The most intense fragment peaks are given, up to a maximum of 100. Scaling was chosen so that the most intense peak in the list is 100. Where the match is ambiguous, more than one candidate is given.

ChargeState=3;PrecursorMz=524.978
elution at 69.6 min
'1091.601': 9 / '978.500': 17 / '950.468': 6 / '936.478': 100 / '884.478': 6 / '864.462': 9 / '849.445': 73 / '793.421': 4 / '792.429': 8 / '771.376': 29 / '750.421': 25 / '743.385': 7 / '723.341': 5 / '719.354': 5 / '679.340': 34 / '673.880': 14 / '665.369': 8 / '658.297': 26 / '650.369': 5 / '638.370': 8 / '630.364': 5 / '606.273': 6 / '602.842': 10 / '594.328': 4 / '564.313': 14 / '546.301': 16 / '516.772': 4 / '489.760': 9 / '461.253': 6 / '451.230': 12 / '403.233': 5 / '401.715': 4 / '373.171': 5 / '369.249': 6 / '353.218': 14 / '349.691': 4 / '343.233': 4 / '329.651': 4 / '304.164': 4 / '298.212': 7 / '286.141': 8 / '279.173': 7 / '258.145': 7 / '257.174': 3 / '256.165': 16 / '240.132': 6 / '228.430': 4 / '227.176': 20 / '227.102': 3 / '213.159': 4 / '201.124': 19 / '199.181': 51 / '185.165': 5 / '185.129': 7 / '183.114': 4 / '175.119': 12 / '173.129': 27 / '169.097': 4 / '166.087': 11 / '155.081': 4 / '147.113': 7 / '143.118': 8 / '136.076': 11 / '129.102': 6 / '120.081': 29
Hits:
- LLAALLNNPHLVER | 99%
Modifications: none
Molecular formula: C71H121N21O19
Bonds covered: 10 of 13
Neutral mass: 1571.912 Da
Assigned peaks:
y1: 175.119
y2: 304.164
y3: 403.233
y6: 750.421
y7: 864.462
y8: 978.500
y8^2+: 489.760
y9: 1091.601
y9^2+: 546.301
y10^2+: 602.842
y11^2+: 638.370
y12^2+: 673.880
b2: 227.176
b3: 298.212
b4: 369.249
y10-NH3^2+: 594.328
y12-NH3^2+: 665.369
a2: 199.181
int. LAA: 256.165

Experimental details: organism=Rattus norvegicus. Experimental condition: material: decellularized polycaprolactone fiber reinforced biotube. The protease here was trypsin. Precursors were fragmented using HCD; instrument: Orbitrap Fusion.